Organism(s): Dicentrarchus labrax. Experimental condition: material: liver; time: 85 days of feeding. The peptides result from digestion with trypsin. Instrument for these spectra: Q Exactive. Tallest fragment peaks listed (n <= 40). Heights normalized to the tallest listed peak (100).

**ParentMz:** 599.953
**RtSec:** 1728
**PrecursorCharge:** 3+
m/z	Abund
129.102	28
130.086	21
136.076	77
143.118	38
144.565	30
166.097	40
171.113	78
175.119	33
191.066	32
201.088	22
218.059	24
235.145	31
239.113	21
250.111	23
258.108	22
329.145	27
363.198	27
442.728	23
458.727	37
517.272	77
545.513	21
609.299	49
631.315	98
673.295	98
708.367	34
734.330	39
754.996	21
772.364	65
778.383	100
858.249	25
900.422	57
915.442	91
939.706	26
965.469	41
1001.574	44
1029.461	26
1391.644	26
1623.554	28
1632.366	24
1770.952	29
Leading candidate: HTGC(+57.02)VNTLHFNPSGTR
Match confidence: 0.90
Next best: -
Mods: carbamidomethylation on C4
Elemental formula: C75H116N26O24S
Bonds covered: 6 of 15
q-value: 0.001
Protein: DDB1-and CUL4-associated factor 8 (dcaf8, A0A8C4I984)
Location: 207-222
Organism: Dicentrarchus labrax
Neutral mass: 1796.837 Da
Order taken from the database: H1-T2, G3-L8, P12-T15
Annotated peaks: 175.119 y1, 239.113 b2, 517.272 y5, 631.315 y6, 778.383 y7, 915.442 y8